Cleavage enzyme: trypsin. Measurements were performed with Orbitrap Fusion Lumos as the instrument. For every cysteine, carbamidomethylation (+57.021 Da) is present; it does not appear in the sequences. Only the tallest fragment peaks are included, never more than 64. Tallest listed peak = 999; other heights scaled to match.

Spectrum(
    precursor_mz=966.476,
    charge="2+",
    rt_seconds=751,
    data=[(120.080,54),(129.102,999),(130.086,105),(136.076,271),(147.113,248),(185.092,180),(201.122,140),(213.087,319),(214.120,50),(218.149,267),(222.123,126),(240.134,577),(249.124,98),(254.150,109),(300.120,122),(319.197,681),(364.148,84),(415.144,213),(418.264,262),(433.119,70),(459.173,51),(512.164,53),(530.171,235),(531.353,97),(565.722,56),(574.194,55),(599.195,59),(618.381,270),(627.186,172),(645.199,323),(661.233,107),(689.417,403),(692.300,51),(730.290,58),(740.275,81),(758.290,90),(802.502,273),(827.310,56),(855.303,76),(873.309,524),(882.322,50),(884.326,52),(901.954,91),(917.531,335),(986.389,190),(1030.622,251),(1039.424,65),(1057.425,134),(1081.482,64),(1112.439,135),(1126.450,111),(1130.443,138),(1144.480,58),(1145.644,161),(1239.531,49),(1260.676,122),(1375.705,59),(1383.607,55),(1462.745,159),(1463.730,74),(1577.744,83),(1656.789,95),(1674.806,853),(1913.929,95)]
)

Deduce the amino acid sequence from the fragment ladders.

Precursor: m/z 966.476; charge: 2+; neutral mass: 1930.937 Da.

From a start of water plus a proton (19.018), the y ions read from the C-terminal end:
y1 147.113: +128.095 = K
y2 218.149: +71.036 = A
y3 319.197: +101.048 = T
y4 418.264: +99.067 = V
y5 531.353: +113.089 = L/I
y6 618.381: +87.028 = S
y7 689.417: +71.036 = A
y8 802.502: +113.085 = L/I
y9 917.531: +115.029 = D
y10 1030.622: +113.091 = L/I
y11 1145.644: +115.022 = D
y12 1260.676: +115.032 = D
y13 1375.705: +115.029 = D
y14 1462.745: +87.040 = S
y16 1674.806: +212.061 = a gap, perhaps D + P
Remaining mass between the last y ion and MH+: 257.14 = a gap, perhaps E + K, or R + T

Combined: [gap 257.14][gap 212.061]SDDDLDLASLVTAK. These steps give only the mass of each gap. Any L could be I.

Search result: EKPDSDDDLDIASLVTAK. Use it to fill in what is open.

EK accounts for the 257.14 gap (calc. 257.138).
PD accounts for the 212.061 gap (calc. 212.080).
Calculated mass 1930.937 Da; observed 1930.937 Da.

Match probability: 99%
Matched peaks:
- y1-H2O+, 129.102
- y16+, 1674.806
- y3+, 319.197
- b2-H2O+, 240.134
- y7+, 689.417
- y9+, 917.531
- int PDSDDD, 645.199
- int PD, 213.087
- y8+, 802.502
- y6+, 618.381
- y2+, 218.149
- y4+, 418.264
- y10+, 1030.622
- y1+, 147.113
- int PDSDD, 530.171
- int PDSD, 415.144
- int PD-CO, 185.092
- y11+, 1145.644
- y14+, 1462.745
- y2-NH3+, 201.122
- b10+, 1130.443
- b10-H2O+, 1112.439
- y12+, 1260.676
- int PDS, 300.120
- y1-NH3+, 130.086
- y5+, 531.353
- y16-H2O+, 1656.789
- y17++, 901.954
- y15+, 1577.744
- int DSDD, 433.119
- y13+, 1375.705
- b10++, 565.722
- b13-H2O+, 1383.607
- b8-H2O+, 884.326
- b13-H2O++, 692.300
- int DDDL, 459.173